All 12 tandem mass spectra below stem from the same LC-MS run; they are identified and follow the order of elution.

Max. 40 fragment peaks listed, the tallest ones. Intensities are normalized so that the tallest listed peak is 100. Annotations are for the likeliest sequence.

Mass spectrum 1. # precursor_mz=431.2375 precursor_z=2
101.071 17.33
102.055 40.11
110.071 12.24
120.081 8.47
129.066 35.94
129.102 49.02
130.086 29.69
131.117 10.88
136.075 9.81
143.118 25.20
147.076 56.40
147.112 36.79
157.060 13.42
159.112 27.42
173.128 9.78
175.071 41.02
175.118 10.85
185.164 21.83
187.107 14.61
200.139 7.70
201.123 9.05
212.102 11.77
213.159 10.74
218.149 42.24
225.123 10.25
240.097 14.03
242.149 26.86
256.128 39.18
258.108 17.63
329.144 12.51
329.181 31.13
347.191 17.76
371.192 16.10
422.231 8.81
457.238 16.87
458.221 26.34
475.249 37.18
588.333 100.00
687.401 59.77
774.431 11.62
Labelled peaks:
101.071,Imm-Q
102.055,Imm-E
129.102,y1-H2O+
130.086,y1-NH3+
147.076,a2+
147.112,y1+
157.060,b2-H2O+
159.112,internal SV-CO
175.071,b2+
185.164,internal VI-CO
187.107,internal SV
200.139,y2-H2O+
201.123,y2-NH3+
213.159,internal VI
218.149,y2+
240.097,internal QE-H2O
242.149,internal IQ
256.128,b3-H2O+
258.108,internal QE
329.144,internal QEA
329.181,y3-H2O+
347.191,y3+
371.192,internal IQE
422.231,prec-H2O++
457.238,y4-H2O+
458.221,y4-NH3+
475.249,y4+
588.333,y5+
687.401,y6+
774.431,y7+
Sequence: SSVIQEAK (confidence 99%)
Source protein: Bm5950, isoform a (Bm5950, A0A0J9XPZ5) | Neutral mass: 860.460 Da | Residues whose order the peaks leave open: none

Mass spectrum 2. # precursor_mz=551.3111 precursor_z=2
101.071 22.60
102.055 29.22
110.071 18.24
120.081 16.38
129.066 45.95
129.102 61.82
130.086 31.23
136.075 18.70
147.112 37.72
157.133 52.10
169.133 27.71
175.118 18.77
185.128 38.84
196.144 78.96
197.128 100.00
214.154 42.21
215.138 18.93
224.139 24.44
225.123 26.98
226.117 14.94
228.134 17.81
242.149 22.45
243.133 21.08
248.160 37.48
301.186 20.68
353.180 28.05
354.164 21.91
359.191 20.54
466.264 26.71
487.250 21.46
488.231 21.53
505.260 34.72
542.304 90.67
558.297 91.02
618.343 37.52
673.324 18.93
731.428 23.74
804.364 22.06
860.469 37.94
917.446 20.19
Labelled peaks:
101.071,a1+
102.055,Imm-E
129.102,y1-H2O+
130.086,y1-NH3+
147.112,y1+
214.154,a2+
215.138,internal IE-CO
224.139,b2-H2O+
225.123,b2-NH3+
242.149,b2+
243.133,internal IE
248.160,y2+
353.180,b3-H2O+
354.164,b3-NH3+
359.191,y3-H2O+
466.264,b4-H2O+
487.250,y4-H2O+
488.231,y4-NH3+
505.260,y4+
542.304,prec-H2O++
618.343,y5+
731.428,y6+
860.469,y7+
Sequence: QIELIQETK (confidence 99%)
Neutral mass: 1100.608 Da | Residues whose order the peaks leave open: Q1-I2, Q6-E7

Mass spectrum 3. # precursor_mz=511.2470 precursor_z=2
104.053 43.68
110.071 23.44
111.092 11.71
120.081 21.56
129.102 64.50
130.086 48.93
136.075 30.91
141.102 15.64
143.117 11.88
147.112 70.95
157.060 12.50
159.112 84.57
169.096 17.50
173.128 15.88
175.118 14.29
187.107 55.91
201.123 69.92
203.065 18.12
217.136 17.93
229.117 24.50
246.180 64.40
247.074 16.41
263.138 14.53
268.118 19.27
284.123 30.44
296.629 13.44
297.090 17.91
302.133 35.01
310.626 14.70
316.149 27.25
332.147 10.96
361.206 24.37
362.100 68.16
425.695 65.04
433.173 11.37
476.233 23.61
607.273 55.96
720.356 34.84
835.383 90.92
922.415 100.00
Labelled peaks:
104.053,Imm-M
129.102,y1-H2O+
130.086,y1-NH3+
147.112,y1+
159.112,a2+
169.096,b2-H2O+
187.107,b2+
201.123,internal DI-CO
203.065,internal SD
229.117,internal DI
246.180,y2+
247.074,internal MD
284.123,b3-H2O+
302.133,b3+
316.149,internal SDI
361.206,y3+
362.100,internal MDD
476.233,y4+
607.273,y5+
720.356,y6+
835.383,y7+
922.415,y8+
Sequence: VSDIMDDVK (confidence 99%)
Neutral mass: 1020.479 Da | Residues whose order the peaks leave open: none

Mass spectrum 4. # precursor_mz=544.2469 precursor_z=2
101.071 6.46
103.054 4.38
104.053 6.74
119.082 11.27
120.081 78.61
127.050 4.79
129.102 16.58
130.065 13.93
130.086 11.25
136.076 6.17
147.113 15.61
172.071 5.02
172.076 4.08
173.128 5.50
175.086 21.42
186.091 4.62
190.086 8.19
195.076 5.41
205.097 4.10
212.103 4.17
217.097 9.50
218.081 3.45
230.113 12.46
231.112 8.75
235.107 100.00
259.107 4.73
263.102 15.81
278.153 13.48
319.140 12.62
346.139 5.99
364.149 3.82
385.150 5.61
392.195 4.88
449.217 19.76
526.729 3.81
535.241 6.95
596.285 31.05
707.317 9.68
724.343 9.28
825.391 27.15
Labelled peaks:
101.071,Imm-Q
104.053,Imm-M
120.081,Imm-F
129.102,y1-H2O+
130.086,y1-NH3+
147.113,y1+
172.071,internal GN
205.097,internal FG
212.103,internal TQ-H2O
230.113,internal TQ
235.107,a2+
263.102,b2+
278.153,y2+
319.140,internal FGN
346.139,b3-H2O+
364.149,b3+
392.195,y3+
449.217,y4+
535.241,prec-H2O++
596.285,y5+
707.317,y6-NH3+
724.343,y6+
825.391,y7+
Sequence: DFTQFGNMK (confidence 99%)
Source protein: C2H2-type domain-containing protein (Bm17843, A0A4E9FRM0) | Neutral mass: 1086.479 Da | Residues whose order the peaks leave open: D1-F2

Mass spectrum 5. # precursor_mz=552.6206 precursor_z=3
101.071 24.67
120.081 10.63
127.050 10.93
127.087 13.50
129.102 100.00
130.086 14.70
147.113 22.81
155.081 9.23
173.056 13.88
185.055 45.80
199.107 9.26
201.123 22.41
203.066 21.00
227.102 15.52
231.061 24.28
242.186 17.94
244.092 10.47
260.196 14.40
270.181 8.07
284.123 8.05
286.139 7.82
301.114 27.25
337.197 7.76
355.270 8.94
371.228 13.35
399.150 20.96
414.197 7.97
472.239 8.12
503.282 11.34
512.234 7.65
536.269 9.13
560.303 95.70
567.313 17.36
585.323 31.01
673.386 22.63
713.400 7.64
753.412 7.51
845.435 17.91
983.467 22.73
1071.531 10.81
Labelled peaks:
101.071,Imm-Q
129.102,y1-H2O+
130.086,y1-NH3+
147.113,y1+
173.056,internal GD
199.107,internal PE-CO
203.066,a2+
227.102,internal PE
231.061,b2+
242.186,y2-H2O+
244.092,internal DQ
260.196,y2+
284.123,internal PEG
286.139,internal GDL
301.114,internal GDQ
337.197,y6++
355.270,internal LKL
371.228,y3-NH3+
399.150,internal PEGD
414.197,internal LGDQ
472.239,b4+
503.282,y4+
512.234,internal PEGDL
536.269,y10++
560.303,y5+
567.313,b5-H2O+
585.323,b5+
673.386,y6+
713.400,y13++
845.435,y8+
983.467,b9+
1071.531,y10+
Sequence: DDLKLPEGDLGDQIK (confidence 99%)
Neutral mass: 1654.840 Da | Residues whose order the peaks leave open: L3-K4, P6-E7, G8-D9, D12-Q13

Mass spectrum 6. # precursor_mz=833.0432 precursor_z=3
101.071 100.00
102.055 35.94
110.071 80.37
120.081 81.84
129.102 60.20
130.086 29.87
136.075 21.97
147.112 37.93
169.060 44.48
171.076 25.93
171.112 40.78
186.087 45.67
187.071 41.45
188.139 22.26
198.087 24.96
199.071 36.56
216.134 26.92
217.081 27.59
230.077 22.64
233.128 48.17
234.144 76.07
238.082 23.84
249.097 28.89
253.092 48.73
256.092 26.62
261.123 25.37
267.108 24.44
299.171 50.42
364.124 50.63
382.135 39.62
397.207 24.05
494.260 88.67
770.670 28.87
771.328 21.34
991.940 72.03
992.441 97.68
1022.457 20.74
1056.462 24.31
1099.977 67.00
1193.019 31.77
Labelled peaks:
101.071,Imm-Q
102.055,Imm-E
110.071,Imm-H
120.081,Imm-F
129.102,y1-H2O+
130.086,y1-NH3+
136.075,Imm-Y
147.112,y1+
169.060,internal EG-H2O
171.112,b2+
186.087,internal GQ
187.071,internal EG
199.071,internal SE-H2O
216.134,y2-H2O+
217.081,internal SE
230.077,internal ND
233.128,internal PY-CO
234.144,y2+
249.097,internal EH-H2O
253.092,internal HD
261.123,internal PY
267.108,internal EH
299.171,b3+
364.124,internal EHD-H2O
382.135,internal EHD
397.207,y3+
494.260,y4+
991.940,y17++
992.441,y17++ 13C
1022.457,y8+
1056.462,y18++
1099.977,y19++
Sequence: IGQSEGGENDVFIEHDEFPYSK (confidence 90%)
Source protein: BMA-HSP-110 (bma-hsp-110, A0A0K0IYH1) | Neutral mass: 2496.108 Da | Residues whose order the peaks leave open: I1-G2, G6-E14, H15-F18

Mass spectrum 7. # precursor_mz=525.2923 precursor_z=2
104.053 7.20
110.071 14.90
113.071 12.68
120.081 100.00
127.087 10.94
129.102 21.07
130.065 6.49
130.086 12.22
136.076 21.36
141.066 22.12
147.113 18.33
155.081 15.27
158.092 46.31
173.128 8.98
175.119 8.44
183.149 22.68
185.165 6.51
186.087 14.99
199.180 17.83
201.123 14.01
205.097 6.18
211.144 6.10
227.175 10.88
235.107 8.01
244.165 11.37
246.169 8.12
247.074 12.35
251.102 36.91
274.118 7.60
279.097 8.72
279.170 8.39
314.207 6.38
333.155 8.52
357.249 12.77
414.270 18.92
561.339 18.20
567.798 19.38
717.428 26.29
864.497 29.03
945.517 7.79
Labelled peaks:
120.081,Imm-F
127.087,internal GP-CO
129.102,y1-H2O+
130.086,y1-NH3+
147.113,y1+
155.081,internal GP
158.092,a2+
183.149,internal PI-CO
186.087,b2+
205.097,internal FG
211.144,internal PI
333.155,b3+
357.249,y3+
414.270,y4+
561.339,y5+
717.428,y7+
864.497,y8+
Sequence: NAFGVFGPIK (confidence 99%)
Neutral mass: 1048.570 Da | Residues whose order the peaks leave open: N1-A2, G4-V5, P8-I9

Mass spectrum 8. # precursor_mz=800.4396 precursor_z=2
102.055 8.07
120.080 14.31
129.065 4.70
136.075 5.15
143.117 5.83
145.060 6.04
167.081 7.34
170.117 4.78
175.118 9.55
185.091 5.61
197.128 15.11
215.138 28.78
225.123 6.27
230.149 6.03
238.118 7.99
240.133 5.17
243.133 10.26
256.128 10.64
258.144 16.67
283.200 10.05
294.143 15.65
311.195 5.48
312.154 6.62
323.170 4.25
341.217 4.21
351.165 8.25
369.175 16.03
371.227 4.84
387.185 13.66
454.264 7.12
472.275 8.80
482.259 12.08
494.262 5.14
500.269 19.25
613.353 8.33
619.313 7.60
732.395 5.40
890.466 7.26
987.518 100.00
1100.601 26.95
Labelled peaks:
102.055,a1+
145.060,internal SG
167.081,internal PS-H2O
175.118,y1+
185.091,internal PS
215.138,a2+
225.123,b2-H2O+
238.118,internal PSA-H2O
240.133,internal ISG-H2O
243.133,b2+
256.128,internal PSA
258.144,internal ISG
312.154,b3-H2O+
369.175,b4-H2O+
371.227,internal ISGI
387.185,b4+
472.275,a5+
482.259,b5-H2O+
494.262,y9++
500.269,b5+
613.353,b6+
619.313,y5+
732.395,y6+
890.466,y8+
987.518,y9+
1100.601,y10+
Sequence: EISGILPSALTNTQR (confidence 99%)
Neutral mass: 1598.865 Da | Residues whose order the peaks leave open: E1-I2, S3-G4, S8-A9, T11-Q14

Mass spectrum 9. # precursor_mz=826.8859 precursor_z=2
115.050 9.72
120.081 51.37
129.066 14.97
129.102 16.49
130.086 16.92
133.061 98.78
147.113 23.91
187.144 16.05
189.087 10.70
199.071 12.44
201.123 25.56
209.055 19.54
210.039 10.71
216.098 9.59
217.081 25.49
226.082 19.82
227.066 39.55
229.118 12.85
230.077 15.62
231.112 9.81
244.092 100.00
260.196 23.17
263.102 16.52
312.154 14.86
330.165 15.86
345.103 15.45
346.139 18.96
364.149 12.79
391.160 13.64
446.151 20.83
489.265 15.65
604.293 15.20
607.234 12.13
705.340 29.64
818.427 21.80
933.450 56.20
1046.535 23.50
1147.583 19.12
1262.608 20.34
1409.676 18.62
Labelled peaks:
120.081,Imm-F
129.102,y1-H2O+
130.086,y1-NH3+
147.113,y1+
189.087,internal DT-CO
199.071,internal DT-H2O
201.123,internal ID-CO
216.098,a2+
217.081,internal DT
226.082,b2-H2O+
227.066,b2-NH3+
229.118,internal ID
230.077,internal DN
244.092,b2+
260.196,y2+
263.102,internal FD
312.154,internal DTI-H2O
330.165,internal DTI
345.103,internal DND
346.139,internal FDT-H2O
364.149,internal FDT
391.160,b3+
446.151,internal TDND
489.265,y4+
604.293,y5+
607.234,b5+
705.340,y6+
818.427,y7+
933.450,y8+
1046.535,y9+
1147.583,y10+
1262.608,y11+
1409.676,y12+
Sequence: DQFDTIDLTDNDIK (confidence 99%)
Source protein: Probable U2 small nuclear ribonucleoprotein A' (bma-mog-2, A0A0K0IZD7) | Neutral mass: 1651.757 Da | Residues whose order the peaks leave open: D1-Q2, N11-D12

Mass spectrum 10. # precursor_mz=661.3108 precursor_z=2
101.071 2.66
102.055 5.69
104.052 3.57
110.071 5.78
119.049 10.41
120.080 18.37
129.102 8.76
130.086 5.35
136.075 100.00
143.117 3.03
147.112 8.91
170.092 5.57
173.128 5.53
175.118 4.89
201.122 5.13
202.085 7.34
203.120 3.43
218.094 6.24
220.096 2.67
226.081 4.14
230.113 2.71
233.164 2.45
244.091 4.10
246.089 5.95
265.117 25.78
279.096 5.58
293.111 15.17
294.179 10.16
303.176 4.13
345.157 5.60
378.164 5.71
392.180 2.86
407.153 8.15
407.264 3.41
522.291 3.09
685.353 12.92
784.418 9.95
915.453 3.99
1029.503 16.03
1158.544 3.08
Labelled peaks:
102.055,Imm-E
104.052,Imm-M
120.080,Imm-F
129.102,y1-H2O+
130.086,y1-NH3+
136.075,Imm-Y
147.112,y1+
218.094,internal NM-CO
226.081,internal EN-H2O
244.091,internal EN
246.089,internal NM
265.117,a2+
279.096,internal YD
293.111,b2+
294.179,y2+
345.157,internal NMV
378.164,internal VYD
392.180,internal YDI
407.153,b3+
407.264,y3+
522.291,y4+
685.353,y5+
784.418,y6+
915.453,y7+
1029.503,y8+
1158.544,y9+
Sequence: YENMVYDIFK (confidence 99%)
Source protein: Bm10631 (17DIII, Q71TT6) | Neutral mass: 1320.607 Da | Residues whose order the peaks leave open: none

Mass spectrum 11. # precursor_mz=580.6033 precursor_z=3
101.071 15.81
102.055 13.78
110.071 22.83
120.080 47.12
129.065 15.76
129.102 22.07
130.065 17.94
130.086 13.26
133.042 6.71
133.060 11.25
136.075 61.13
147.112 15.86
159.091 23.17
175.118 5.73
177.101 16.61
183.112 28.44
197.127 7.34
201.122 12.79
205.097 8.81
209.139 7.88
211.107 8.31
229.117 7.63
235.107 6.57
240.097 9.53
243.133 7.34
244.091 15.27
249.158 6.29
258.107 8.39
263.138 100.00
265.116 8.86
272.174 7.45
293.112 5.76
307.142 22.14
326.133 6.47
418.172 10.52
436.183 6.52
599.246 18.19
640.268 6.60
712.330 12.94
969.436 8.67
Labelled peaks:
101.071,Imm-Q
102.055,a1+
129.102,y1-H2O+
130.086,y1-NH3+
133.042,Imm-C(cam)
136.075,Imm-Y
147.112,y1+
159.091,Imm-W
201.122,a2+
211.107,b2-H2O+
229.117,b2+
307.142,y2+
326.133,b3-H2O+
418.172,y3-H2O+
436.183,y3+
599.246,y4+
640.268,b5-H2O+
712.330,y5+
969.436,y7+
Sequence: EVDQWIEQLYEC[+57.0215]K (confidence 99%)
Source protein: Serine/threonine-protein phosphatase (bma-let-92.2, A0A0H5SJL1) | Neutral mass: 1738.788 Da | Residues whose order the peaks leave open: E1-V2, D3-I6, E7-Q8

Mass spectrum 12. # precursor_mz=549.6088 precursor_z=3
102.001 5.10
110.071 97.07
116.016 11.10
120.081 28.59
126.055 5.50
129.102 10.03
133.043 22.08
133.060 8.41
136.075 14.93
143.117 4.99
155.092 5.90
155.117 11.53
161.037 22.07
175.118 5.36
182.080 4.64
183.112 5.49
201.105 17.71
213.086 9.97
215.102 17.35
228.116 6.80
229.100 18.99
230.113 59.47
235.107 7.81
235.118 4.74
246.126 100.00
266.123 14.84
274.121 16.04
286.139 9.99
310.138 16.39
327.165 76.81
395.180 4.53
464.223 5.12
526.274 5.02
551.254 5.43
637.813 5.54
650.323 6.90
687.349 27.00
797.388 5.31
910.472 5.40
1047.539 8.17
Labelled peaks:
110.071,Imm-H
120.081,Imm-F
133.043,a1+
133.060,y1+
213.086,y2-NH3+
215.102,internal VD
230.113,y2+
235.118,internal HP
246.126,a2+
266.123,internal HQ
274.121,b2+
286.139,internal VDA
310.138,y3-NH3+
327.165,y3+
464.223,y4+
526.274,internal HQFI
637.813,y11++
687.349,y12++
Sequence: C[+57.0215]IVDAVHQFIHPPN (confidence 90%)
Source protein: Transketolase (bma-tkt-1, A0A0K0IYT1) | Neutral mass: 1645.805 Da | Residues whose order the peaks leave open: C1-I2, D4-I10

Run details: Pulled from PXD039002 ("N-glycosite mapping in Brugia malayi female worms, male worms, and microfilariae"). The sample originates from Brugia malayi. The sample: material: microfilariae; time: microfilariae; treatment: PNGase F deglycosylation in 18O water; extract: total tryptic peptides (no enrichment). The digestion used trypsin. Measured on Q Exactive (HCD).